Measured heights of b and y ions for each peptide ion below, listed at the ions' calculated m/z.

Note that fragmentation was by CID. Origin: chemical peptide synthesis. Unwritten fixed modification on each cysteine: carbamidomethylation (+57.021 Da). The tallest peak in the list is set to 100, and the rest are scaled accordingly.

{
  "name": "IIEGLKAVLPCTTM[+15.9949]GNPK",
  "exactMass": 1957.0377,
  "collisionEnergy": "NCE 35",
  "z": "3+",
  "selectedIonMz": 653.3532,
  "mz": [227.175, 244.166, 281.636, 332.160, 356.218, 358.208, 363.231, 382.684, 413.239, 415.230, 469.308, 511.226, 517.834, 526.324, 562.265, 567.768, 617.302, 648.373, 654.419, 663.313, 698.897, 716.868, 725.456, 764.361, 772.415, 773.410, 800.925, 801.921, 824.524, 857.947, 866.442, 922.984, 924.391, 937.608, 1021.444, 1034.661, 1134.528, 1194.692, 1233.597, 1295.739, 1304.634, 1396.787, 1432.729],
  "y": [2, 2, 1, 1, 1, 1, 1, 1, 2, 2, 5, 100, 2, 3, 2, 11, 22, 1, 1, 2, 1, 3, 1, 4, 1, 1, 1, 7, 11, 7, 34, 1, 2, 42, 10, 1, 1, 1, 1, 1, 1, 1, 1],
  "label": ["b(2)", "y(2)", "y(5)++", "y(6)++", "b(3)", "y(3)", "b(7)++", "y(7)++", "b(4)", "y(4)", "b(9)++", "y(9)++", "b(10)++", "b(5)", "y(5)", "y(10)++", "y(11)++", "b(12)++", "b(6)", "y(6)", "b(13)++", "y(13)++", "b(7)", "y(7)", "b(14)++", "y(14)++", "b(15)++", "y(15)++", "b(8)", "b(16)++", "y(16)++", "y(17)++", "y(8)", "b(9)", "y(9)", "b(10)", "y(10)", "b(11)", "y(11)", "b(12)", "y(12)", "b(13)", "y(13)"]
}

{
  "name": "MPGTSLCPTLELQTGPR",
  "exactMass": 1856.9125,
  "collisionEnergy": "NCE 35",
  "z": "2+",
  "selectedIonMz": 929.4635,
  "mz": [272.172, 286.122, 329.193, 387.170, 430.241, 457.259, 474.202, 556.309, 558.299, 587.286, 636.324, 671.383, 736.382, 747.316, 800.426, 815.417, 844.369, 863.943, 913.510, 945.417, 1014.558, 1058.501, 1111.611, 1187.543, 1271.641, 1300.628, 1384.725, 1428.686, 1471.757, 1529.734, 1572.805, 1586.755, 1629.827, 1683.808, 1726.879],
  "y": [1, 1, 1, 2, 3, 1, 2, 1, 3, 5, 3, 15, 1, 10, 12, 2, 1, 25, 4, 1, 5, 2, 100, 4, 53, 1, 11, 2, 13, 1, 1, 1, 4, 1, 1],
  "label": ["y(2)", "b(3)", "y(3)", "b(4)", "y(4)", "y(8)++", "b(5)", "y(10)++", "y(5)", "b(6)", "y(11)++", "y(6)", "y(13)++", "b(7)", "y(7)", "y(15)++", "b(8)", "y(16)++", "y(8)", "b(9)", "y(9)", "b(10)", "y(10)", "b(11)", "y(11)", "b(12)", "y(12)", "b(13)", "y(13)", "b(14)", "y(14)", "b(15)", "y(15)", "b(16)", "y(16)"]
}

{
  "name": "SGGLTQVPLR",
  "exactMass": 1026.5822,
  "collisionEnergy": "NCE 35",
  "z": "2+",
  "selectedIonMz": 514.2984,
  "mz": [145.061, 175.119, 202.082, 288.203, 306.695, 315.166, 357.219, 385.256, 416.214, 442.272, 470.782, 484.324, 544.273, 612.383, 643.341, 713.430, 740.394, 826.515, 853.478, 883.536, 940.557],
  "y": [1, 3, 9, 4, 1, 19, 3, 100, 14, 7, 1, 43, 16, 43, 59, 88, 1, 3, 5, 3, 1],
  "label": ["b(2)", "y(1)", "b(3)", "y(2)", "y(5)++", "b(4)", "y(6)++", "y(3)", "b(5)", "y(8)++", "y(9)++", "y(4)", "b(6)", "y(5)", "b(7)", "y(6)", "b(8)", "y(7)", "b(9)", "y(8)", "y(9)"]
}

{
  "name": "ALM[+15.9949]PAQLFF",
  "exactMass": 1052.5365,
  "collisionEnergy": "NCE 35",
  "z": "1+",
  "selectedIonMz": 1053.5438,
  "mz": [313.155, 332.164, 426.239, 429.217, 500.254, 554.297, 625.334, 628.312, 722.387, 741.396, 869.423, 888.465, 982.507],
  "y": [1, 2, 1, 1, 4, 4, 1, 20, 92, 76, 20, 100, 1],
  "label": ["y(2)", "b(3)", "y(3)", "b(4)", "b(5)", "y(4)", "y(5)", "b(6)", "y(6)", "b(7)", "y(7)", "b(8)", "y(8)"]
}

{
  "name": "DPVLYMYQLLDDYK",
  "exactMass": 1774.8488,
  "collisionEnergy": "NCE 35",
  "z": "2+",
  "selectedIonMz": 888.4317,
  "mz": [310.176, 312.155, 425.203, 425.239, 447.732, 529.264, 540.230, 588.303, 594.784, 653.314, 676.316, 719.343, 732.858, 766.398, 782.392, 830.918, 882.407, 894.457, 1010.465, 1057.520, 1123.549, 1188.561, 1236.633, 1351.624, 1351.660, 1464.708, 1466.687, 1563.776, 1629.750],
  "y": [16, 19, 40, 40, 1, 1, 54, 35, 1, 29, 2, 39, 2, 35, 3, 7, 1, 3, 20, 64, 32, 67, 55, 100, 100, 28, 9, 3, 8],
  "label": ["y(2)", "b(3)", "y(3)", "b(4)", "y(7)++", "y(8)++", "y(4)", "b(5)", "y(9)++", "y(5)", "y(10)++", "b(6)", "y(11)++", "y(6)", "y(12)++", "y(13)++", "b(7)", "y(7)", "b(8)", "y(8)", "b(9)", "y(9)", "b(10)", "y(10)", "b(11)", "y(11)", "b(12)", "y(12)", "b(13)"]
}

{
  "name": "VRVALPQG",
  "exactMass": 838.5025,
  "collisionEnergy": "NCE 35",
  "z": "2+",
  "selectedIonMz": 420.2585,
  "mz": [204.098, 256.177, 270.187, 301.151, 318.713, 355.245, 382.742, 414.235, 426.282, 485.272, 539.366, 584.340, 636.419, 740.441],
  "y": [1, 1, 1, 49, 5, 1, 100, 3, 3, 1, 68, 1, 2, 1],
  "label": ["y(2)", "b(2)", "b(5)++", "y(3)", "b(6)++", "b(3)", "b(7)++", "y(4)", "b(4)", "y(5)", "b(5)", "y(6)", "b(6)", "y(7)"]
}

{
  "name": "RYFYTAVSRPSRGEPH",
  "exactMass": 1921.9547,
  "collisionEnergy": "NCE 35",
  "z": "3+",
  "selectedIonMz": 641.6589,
  "mz": [220.100, 234.124, 253.130, 298.151, 320.172, 382.172, 390.193, 439.194, 451.232, 467.240, 468.244, 494.748, 511.760, 561.294, 572.799, 595.295, 630.303, 647.337, 664.841, 682.327, 728.868, 731.351, 742.891, 771.402, 779.379, 802.388, 802.402, 835.924, 883.934, 884.450, 901.457, 935.481, 988.489, 1022.513, 1121.581, 1144.590, 1293.666, 1328.675],
  "y": [1, 1, 22, 1, 2, 1, 10, 5, 2, 3, 5, 2, 3, 4, 34, 3, 44, 1, 3, 2, 5, 5, 15, 23, 46, 55, 55, 42, 100, 100, 13, 1, 5, 1, 1, 1, 1, 1],
  "label": ["y(4)++", "b(3)++", "y(2)", "y(5)++", "b(2)", "y(3)", "y(7)++", "y(4)", "b(7)++", "b(3)", "y(8)++", "b(8)++", "y(9)++", "y(10)++", "b(9)++", "y(5)", "b(4)", "y(12)++", "b(11)++", "y(6)", "y(13)++", "b(5)", "b(12)++", "b(13)++", "y(7)", "b(6)", "y(14)++", "b(14)++", "y(15)++", "b(15)++", "b(7)", "y(8)", "b(8)", "y(9)", "y(10)", "b(9)", "y(12)", "b(11)"]
}

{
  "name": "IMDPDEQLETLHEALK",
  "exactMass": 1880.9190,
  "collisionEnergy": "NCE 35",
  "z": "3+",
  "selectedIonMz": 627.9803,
  "mz": [230.642, 245.132, 260.197, 299.171, 331.234, 360.159, 406.237, 457.212, 460.277, 527.301, 572.238, 597.336, 655.851, 701.281, 710.420, 711.832, 713.365, 761.891, 776.353, 811.467, 811.872, 829.340, 868.414, 884.925, 940.510, 942.424, 1053.594, 1071.466, 1172.514, 1181.652, 1285.598, 1310.695, 1425.722, 1522.775, 1622.737],
  "y": [1, 12, 1, 1, 1, 11, 1, 1, 1, 1, 1, 2, 3, 1, 1, 1, 4, 100, 1, 5, 5, 1, 1, 55, 2, 1, 1, 1, 1, 1, 1, 1, 1, 1, 1],
  "label": ["y(4)++", "b(2)", "y(2)", "y(5)++", "y(3)", "b(3)", "y(7)++", "b(4)", "y(4)", "y(9)++", "b(5)", "y(5)", "y(11)++", "b(6)", "y(6)", "b(12)++", "y(12)++", "y(13)++", "b(13)++", "y(7)", "b(14)++", "b(7)", "b(15)++", "y(15)++", "y(8)", "b(8)", "y(9)", "b(9)", "b(10)", "y(10)", "b(11)", "y(11)", "y(12)", "y(13)", "b(14)"]
}

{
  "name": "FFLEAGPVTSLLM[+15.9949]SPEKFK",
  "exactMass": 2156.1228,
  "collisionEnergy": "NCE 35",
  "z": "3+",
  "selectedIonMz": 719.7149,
  "mz": [276.163, 294.181, 295.144, 324.689, 368.205, 408.228, 422.276, 441.723, 498.265, 537.271, 551.319, 598.323, 608.308, 648.372, 648.847, 665.329, 735.404, 746.908, 762.382, 775.418, 810.937, 882.439, 932.000, 932.482, 962.498, 995.523, 1005.534, 1006.016, 1108.607, 1162.614, 1195.639, 1296.687, 1395.755, 1492.808],
  "y": [1, 1, 11, 1, 1, 4, 1, 1, 1, 5, 1, 1, 6, 1, 1, 2, 1, 9, 1, 43, 43, 1, 100, 100, 1, 1, 3, 3, 1, 1, 1, 1, 1, 1],
  "label": ["y(4)++", "y(2)", "b(2)", "y(5)++", "y(6)++", "b(3)", "y(3)", "y(7)++", "y(8)++", "b(4)", "y(4)", "y(10)++", "b(5)", "y(5)", "y(11)++", "b(6)", "y(6)", "y(13)++", "b(7)", "y(14)++", "y(15)++", "y(7)", "y(17)++", "b(17)++", "b(9)", "y(8)", "y(18)++", "b(18)++", "y(9)", "b(11)", "y(10)", "y(11)", "y(12)", "y(13)"]
}

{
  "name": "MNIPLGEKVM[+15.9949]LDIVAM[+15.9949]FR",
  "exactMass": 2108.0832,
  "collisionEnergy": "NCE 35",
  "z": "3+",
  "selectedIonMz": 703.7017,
  "mz": [235.115, 246.091, 270.634, 320.168, 322.187, 359.175, 434.223, 442.239, 456.228, 469.223, 490.765, 540.260, 564.283, 565.291, 569.312, 613.817, 621.833, 626.333, 639.328, 677.865, 679.346, 735.888, 742.386, 752.412, 755.376, 785.423, 820.941, 827.439, 867.439, 883.471, 894.459, 932.507, 967.993, 980.523, 982.539, 989.529, 1127.559, 1226.627, 1242.658, 1470.770, 1640.875, 1750.923],
  "y": [3, 36, 2, 2, 7, 52, 9, 14, 17, 12, 11, 31, 10, 27, 31, 49, 46, 12, 82, 100, 41, 14, 19, 21, 15, 17, 27, 27, 28, 12, 15, 53, 12, 16, 19, 21, 2, 2, 3, 1, 1, 1],
  "label": ["y(3)++", "b(2)", "y(4)++", "y(5)++", "y(2)", "b(3)", "y(7)++", "b(8)++", "b(4)", "y(3)", "y(8)++", "y(4)", "y(9)++", "b(10)++", "b(5)", "y(10)++", "b(11)++", "b(6)", "y(5)", "y(11)++", "b(12)++", "b(13)++", "y(12)++", "y(6)", "b(7)", "b(14)++", "b(15)++", "y(14)++", "y(7)", "b(8)", "b(16)++", "y(16)++", "b(17)++", "y(8)", "b(9)", "y(17)++", "y(9)", "y(10)", "b(11)", "b(13)", "b(15)", "y(15)"]
}

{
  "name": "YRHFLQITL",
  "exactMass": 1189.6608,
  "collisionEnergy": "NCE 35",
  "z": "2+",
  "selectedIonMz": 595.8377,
  "mz": [233.150, 320.172, 346.234, 359.195, 423.224, 436.255, 457.231, 474.292, 479.767, 514.306, 530.290, 587.376, 604.299, 717.383, 734.445, 845.442, 871.504, 958.526, 1027.605, 1059.573],
  "y": [9, 5, 4, 1, 20, 1, 4, 9, 32, 1, 100, 15, 4, 12, 1, 13, 5, 17, 1, 1],
  "label": ["y(2)", "b(2)", "y(3)", "b(5)++", "b(6)++", "y(7)++", "b(3)", "y(4)", "b(7)++", "y(8)++", "b(8)++", "y(5)", "b(4)", "b(5)", "y(6)", "b(6)", "y(7)", "b(7)", "y(8)", "b(8)"]
}

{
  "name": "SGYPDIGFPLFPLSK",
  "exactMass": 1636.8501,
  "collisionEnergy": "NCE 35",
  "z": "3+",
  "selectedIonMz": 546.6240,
  "mz": [174.118, 222.644, 234.145, 296.179, 308.124, 347.229, 352.721, 401.247, 405.177, 444.282, 474.781, 503.292, 520.204, 559.834, 591.350, 617.348, 633.288, 690.309, 704.434, 747.406, 775.916, 801.487, 837.378, 934.430, 948.555, 1005.577, 1047.515, 1118.661, 1194.583],
  "y": [1, 1, 1, 2, 7, 1, 1, 100, 5, 8, 6, 4, 3, 2, 10, 1, 5, 27, 5, 5, 1, 37, 31, 1, 1, 1, 2, 1, 1],
  "label": ["y(3)++", "y(4)++", "y(2)", "y(5)++", "b(3)", "y(3)", "y(6)++", "y(7)++", "b(4)", "y(4)", "y(8)++", "y(9)++", "b(5)", "y(10)++", "y(5)", "y(11)++", "b(6)", "b(7)", "y(6)", "y(13)++", "y(14)++", "y(7)", "b(8)", "b(9)", "y(8)", "y(9)", "b(10)", "y(10)", "b(11)"]
}